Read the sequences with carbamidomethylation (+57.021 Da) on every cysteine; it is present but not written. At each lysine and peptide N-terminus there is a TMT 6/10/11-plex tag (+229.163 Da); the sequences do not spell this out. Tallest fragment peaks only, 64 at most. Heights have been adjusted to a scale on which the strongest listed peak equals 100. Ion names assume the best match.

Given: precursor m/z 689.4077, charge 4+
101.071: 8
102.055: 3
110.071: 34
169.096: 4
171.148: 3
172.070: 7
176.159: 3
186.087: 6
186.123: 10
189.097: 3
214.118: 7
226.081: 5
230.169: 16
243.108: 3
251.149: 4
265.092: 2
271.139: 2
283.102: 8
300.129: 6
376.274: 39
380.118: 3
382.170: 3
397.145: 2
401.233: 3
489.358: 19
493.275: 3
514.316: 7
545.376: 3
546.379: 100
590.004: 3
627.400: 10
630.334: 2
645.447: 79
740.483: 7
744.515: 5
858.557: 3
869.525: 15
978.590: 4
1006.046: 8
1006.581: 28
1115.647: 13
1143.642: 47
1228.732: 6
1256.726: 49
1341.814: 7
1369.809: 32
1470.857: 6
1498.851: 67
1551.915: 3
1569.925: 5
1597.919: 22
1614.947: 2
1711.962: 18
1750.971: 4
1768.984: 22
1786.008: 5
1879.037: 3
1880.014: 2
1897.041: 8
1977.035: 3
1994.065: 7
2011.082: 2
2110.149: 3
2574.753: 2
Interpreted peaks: 546.379 -> y(3), 645.447 -> y(4), 1498.851 -> b(11), 1256.726 -> b(9), 1143.642 -> b(8), 376.274 -> y(1), 110.071 -> imm. H, 1369.809 -> b(10), 1006.581 -> b(7), 1768.984 -> b(14), 1597.919 -> b(12), 489.358 -> y(2), 1711.962 -> b(13), 230.169 -> cleaved tag, 869.525 -> b(6), 1115.647 -> a(8), 627.400 -> b(4), 186.123 -> VN-CO internal, 1897.041 -> b(15), 1006.046 -> b(16)++, 101.071 -> imm. Q, 214.118 -> VN internal, 740.483 -> b(5), 1994.065 -> b(16)-NH3, 514.316 -> b(3), 1341.814 -> a(10), 172.070 -> NG internal, 186.087 -> GQ internal, 300.129 -> NGQ internal, 1470.857 -> a(11), 1228.732 -> a(9), 744.515 -> y(5), 1569.925 -> a(12), 1750.971 -> b(14)-H2O, 251.149 -> HL internal, 978.590 -> a(7), 243.108 -> QN internal, 858.557 -> y(6), 1879.037 -> b(15)-H2O, 493.275 -> LIEH internal, 2110.149 -> b(17), 401.233 -> b(2), 102.055 -> imm. E, 1880.014 -> b(15)-NH3, 271.139 -> VNG internal, 2011.082 -> b(16)
Peptide candidates:
#1 NGLLIEHHLIEVNGQNVVGLK (confident)
PTMs: only the fixed ones; Formula: C118[13C]8H210N32[15N]2O34; Error: +2.1 ppm; Matched intensity: 93%; Protein: PDZ domain-containing protein (NEMVEDRAFT_v1g101975, A7S2D9); Taxon: Nematostella vectensis

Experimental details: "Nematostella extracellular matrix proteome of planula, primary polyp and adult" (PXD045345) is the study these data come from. Material from Nematostella vectensis was analysed. Sample conditions: material: decellularized mesoglea (extracellular matrix). Digestion protease: trypsin. Mass spectrometer used: Q Exactive.